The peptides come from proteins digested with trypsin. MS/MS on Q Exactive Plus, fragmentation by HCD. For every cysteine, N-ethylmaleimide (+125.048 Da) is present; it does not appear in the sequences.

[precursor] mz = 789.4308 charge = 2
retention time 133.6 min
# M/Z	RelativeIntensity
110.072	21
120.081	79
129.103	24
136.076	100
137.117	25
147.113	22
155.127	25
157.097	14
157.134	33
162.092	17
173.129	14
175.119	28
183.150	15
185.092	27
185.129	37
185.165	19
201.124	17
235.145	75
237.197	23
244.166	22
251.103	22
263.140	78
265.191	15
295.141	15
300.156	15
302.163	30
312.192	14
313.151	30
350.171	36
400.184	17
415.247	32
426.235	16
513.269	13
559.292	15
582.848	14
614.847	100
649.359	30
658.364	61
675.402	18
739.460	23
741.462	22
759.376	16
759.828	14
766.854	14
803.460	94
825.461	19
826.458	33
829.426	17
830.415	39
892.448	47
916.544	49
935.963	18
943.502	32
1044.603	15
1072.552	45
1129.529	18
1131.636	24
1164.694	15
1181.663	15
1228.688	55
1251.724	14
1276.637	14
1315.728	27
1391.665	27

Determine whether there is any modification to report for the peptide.
Reportable modification: yes; oxidation on M13 and a heavy SILAC label on K14.

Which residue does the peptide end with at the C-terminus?
Lysine, i.e. K.

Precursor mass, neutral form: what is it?
Computed: 1576.847 Da. Method: (m/z − 1.00728) × 2.

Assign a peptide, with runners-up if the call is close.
{"VYSPSQIGAFILM(ox)K(+8)": "confident"}

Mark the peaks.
{"155.127": "y1", "302.163": "y2", "415.247": "y3", "675.402": "y5", "803.460": "y7", "916.544": "y8", "1044.603": "y9", "1131.636": "y10", "1228.688": "y11", "614.847": "y11^2", "1315.728": "y12", "658.364": "y12^2", "263.140": "b2", "350.171": "b3", "137.117": "y1-H2O", "739.460": "y7-CH4SO", "1164.694": "y11-CH4SO", "582.848": "y11-CH4SO^2", "1251.724": "y12-CH4SO", "649.359": "y12-H2O^2", "235.145": "a2", "157.097": "internal SP-CO", "185.092": "internal SP", "251.103": "internal YS", "295.141": "internal PSQ-H2O", "313.151": "internal PSQ", "400.184": "internal SPSQ", "426.235": "internal PSQI", "120.081": "Imm-F", "136.076": "Imm-Y"}

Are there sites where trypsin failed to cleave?
None present.